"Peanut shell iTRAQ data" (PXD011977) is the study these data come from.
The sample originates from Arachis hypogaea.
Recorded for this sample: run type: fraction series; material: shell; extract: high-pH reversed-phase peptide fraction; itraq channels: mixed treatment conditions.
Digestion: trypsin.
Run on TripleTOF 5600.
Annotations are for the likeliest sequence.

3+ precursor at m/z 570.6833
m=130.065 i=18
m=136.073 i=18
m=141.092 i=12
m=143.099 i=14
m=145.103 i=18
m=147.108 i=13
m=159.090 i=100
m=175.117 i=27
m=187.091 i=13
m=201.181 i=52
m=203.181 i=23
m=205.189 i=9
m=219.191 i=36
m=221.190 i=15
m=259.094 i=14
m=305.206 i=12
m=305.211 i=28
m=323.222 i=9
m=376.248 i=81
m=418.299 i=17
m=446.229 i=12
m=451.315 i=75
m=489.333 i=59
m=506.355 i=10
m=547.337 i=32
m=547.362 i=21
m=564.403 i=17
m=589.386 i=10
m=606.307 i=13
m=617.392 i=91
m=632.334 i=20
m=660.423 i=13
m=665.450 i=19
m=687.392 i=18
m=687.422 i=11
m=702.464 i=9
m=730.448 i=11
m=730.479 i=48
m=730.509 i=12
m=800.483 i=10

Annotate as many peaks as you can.
451.315 [y1 +K[iTRAQ8plex]], 564.403 [y2 +L], 665.450 [y3 +T], 547.337 [y6++ +LWE], 376.248 [b1 +[iTRAQ8plex]-A], 489.333 [b2 +L], 617.392 [b3 +Q], 730.479 [b4 +L], 159.090 [immonium W], 305.211 [intact tag]

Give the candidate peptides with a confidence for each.
1. [iTRAQ8plex]-ALQLWETLK[iTRAQ8plex] [99%]

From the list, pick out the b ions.
b1, b2, b3 and b4.

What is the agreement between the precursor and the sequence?
Using the theoretical m/z of 570.6852, one obtains an error of -3.3 ppm.

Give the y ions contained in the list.
y1, y2, y3 and y6.